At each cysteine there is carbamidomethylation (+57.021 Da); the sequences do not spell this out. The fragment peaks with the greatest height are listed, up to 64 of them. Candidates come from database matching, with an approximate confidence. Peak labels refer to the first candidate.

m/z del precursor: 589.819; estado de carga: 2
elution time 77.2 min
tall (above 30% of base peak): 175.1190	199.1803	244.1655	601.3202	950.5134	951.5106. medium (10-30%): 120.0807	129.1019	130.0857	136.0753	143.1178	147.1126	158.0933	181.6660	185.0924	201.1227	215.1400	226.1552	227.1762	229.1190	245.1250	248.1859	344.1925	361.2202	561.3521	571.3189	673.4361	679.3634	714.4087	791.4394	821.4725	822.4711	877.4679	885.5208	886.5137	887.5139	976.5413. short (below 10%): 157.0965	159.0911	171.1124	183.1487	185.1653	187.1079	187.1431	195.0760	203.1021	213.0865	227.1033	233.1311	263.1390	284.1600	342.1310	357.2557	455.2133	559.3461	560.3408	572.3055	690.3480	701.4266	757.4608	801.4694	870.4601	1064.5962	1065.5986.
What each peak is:
  147.11 y1
  601.32 y5
  714.41 y6
  877.47 y7
  976.54 y8
  203.10 b2
  129.10 y1-H2O
  130.09 y1-NH3
  185.09 b2-H2O
  284.16 b3-H2O
  136.08 Imm-Y
Peptide: TTVYLPDELK
Estimated probability: 0.99
Other contenders: none
Chemical formula: C54H87N11O18
Monoisotopic mass: 1177.6231 Da
Share of listed intensity explained: 18%
Backbone bonds with an ion: 5 of 9
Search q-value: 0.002
Residues the ladder does not order: P6-L9

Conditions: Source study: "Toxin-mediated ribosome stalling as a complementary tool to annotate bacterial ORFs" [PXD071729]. The sample originates from Mycobacterium tuberculosis H37Rv. Proteins were digested with trypsin. The experiment used Orbitrap Eclipse as its mass spectrometer.